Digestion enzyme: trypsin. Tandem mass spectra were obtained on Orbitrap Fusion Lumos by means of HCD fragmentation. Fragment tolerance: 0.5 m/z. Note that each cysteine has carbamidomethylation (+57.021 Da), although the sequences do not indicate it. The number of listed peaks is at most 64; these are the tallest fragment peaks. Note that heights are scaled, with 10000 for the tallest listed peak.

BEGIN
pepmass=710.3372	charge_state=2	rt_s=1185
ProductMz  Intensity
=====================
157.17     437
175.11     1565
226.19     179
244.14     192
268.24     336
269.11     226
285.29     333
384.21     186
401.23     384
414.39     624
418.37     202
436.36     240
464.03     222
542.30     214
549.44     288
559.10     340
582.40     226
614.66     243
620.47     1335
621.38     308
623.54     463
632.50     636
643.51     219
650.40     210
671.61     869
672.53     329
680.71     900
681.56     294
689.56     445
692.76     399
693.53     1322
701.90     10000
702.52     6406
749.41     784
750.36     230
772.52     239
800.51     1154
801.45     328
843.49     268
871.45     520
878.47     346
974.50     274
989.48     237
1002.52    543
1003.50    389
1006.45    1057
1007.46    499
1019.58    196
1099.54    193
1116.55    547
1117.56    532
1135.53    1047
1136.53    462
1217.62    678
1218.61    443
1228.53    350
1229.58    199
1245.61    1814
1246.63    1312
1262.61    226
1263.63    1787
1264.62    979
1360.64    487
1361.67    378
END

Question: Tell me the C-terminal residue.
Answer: It is arginine (R).

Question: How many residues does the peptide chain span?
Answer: Number of residues: 11.

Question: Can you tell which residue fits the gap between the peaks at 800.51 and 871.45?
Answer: The spacing comes out at 70.94. That corresponds to alanine (A), residue mass 71.04.

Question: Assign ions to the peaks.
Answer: 175.11 y(1) +R, 418.37 y(3) +NE, 549.44 y(4) +M, 620.47 y(5) +A, 749.41 y(6) +E, 878.47 y(7) +E, 1006.45 y(8) +Q, 1135.53 y(9) +E, 1263.63 y(10) +K, 632.50 y(10)++, 285.29 b(2) +RK, 414.39 b(3) +E, 542.30 b(4) +Q, 800.51 b(6) +EE, 871.45 b(7) +A, 1002.52 b(8) +M, 1116.55 b(9) +N, 1245.61 b(10) +E, 157.17 y(1)-H2O, 401.23 y(3)-NH3, 989.48 y(8)-NH3, 268.24 b(2)-NH3, 1099.54 b(9)-NH3, 1228.53 b(10)-NH3, 772.52 a(6), 843.49 a(7), 974.50 a(8), 1217.62 a(10), 621.38 y(5) 13C, 750.36 y(6) 13C, 801.45 b(6) 13C, 1003.50 b(8) 13C, 1007.46 y(8) 13C, 1136.53 y(9) 13C, 1229.58 b(10)-NH3 13C, 1264.62 y(10) 13C

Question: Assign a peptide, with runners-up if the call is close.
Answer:
* RKEQEEAMNER (confident)

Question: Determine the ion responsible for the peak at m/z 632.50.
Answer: m/z 632.50 is y(10)++: the last 10 residues (KEQEEAMNER), charge 2+.

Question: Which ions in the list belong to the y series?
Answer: y1, y3, y4, y5, y6, y7, y8, y9 and y10.